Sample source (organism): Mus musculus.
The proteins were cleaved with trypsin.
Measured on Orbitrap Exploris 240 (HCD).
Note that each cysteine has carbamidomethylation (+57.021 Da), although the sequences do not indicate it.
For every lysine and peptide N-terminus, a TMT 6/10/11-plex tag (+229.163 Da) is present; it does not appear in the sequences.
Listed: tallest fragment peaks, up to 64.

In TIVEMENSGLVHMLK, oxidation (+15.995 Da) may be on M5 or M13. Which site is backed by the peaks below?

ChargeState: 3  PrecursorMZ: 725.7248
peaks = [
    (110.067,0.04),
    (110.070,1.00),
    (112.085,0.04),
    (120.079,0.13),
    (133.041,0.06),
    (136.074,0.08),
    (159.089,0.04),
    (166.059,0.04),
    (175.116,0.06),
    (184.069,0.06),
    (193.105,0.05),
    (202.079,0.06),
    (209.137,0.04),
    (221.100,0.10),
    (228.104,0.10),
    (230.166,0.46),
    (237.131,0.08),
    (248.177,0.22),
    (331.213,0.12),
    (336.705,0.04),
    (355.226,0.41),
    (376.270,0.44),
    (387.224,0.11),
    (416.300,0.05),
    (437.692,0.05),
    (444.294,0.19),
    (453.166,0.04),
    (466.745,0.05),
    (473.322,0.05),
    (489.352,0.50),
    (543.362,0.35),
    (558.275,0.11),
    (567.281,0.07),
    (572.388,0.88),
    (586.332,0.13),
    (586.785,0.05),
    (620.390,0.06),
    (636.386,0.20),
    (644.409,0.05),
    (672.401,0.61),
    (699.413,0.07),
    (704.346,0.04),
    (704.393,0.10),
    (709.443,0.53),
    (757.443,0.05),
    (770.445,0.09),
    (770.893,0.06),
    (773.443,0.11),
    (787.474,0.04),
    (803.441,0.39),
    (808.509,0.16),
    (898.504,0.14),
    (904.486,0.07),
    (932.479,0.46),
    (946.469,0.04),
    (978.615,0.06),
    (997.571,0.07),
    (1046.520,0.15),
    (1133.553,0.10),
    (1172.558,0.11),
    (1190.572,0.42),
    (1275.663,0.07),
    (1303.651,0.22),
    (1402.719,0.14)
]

b5 at 803.441, b6 at 932.479 and b9 at 1190.572: consistent with M13, not with M5. The site is M13, and the peptide is written TIVEMENSGLVHM[+15.9949]LK.

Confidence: very strong
Peak annotations:
m/z 110.07: H immonium
m/z 572.39: y3-64
m/z 672.40: b4
m/z 709.44: y4-64
m/z 489.35: y2
m/z 230.17: cleaved tag
m/z 932.48: b6
m/z 376.27: y1
m/z 1190.57: b9
m/z 355.23: y4-64^2
m/z 803.44: b5
m/z 543.36: b3
m/z 1303.65: b10
m/z 636.39: y3
m/z 444.29: b2
m/z 808.51: y5-64
m/z 1046.52: b7
m/z 1402.72: b11
m/z 331.21: b1
m/z 1172.56: b9-18
m/z 773.44: y4
m/z 387.22: y4^2
m/z 704.39: parent-64^3
m/z 1133.55: b8
m/z 237.13: VH internal
m/z 1275.66: a10
m/z 904.49: a6
m/z 184.07: NS-18 internal
m/z 978.62: y7-64
m/z 202.08: NS internal
m/z 644.41: a4
m/z 416.30: a2
m/z 209.14: VH-28 internal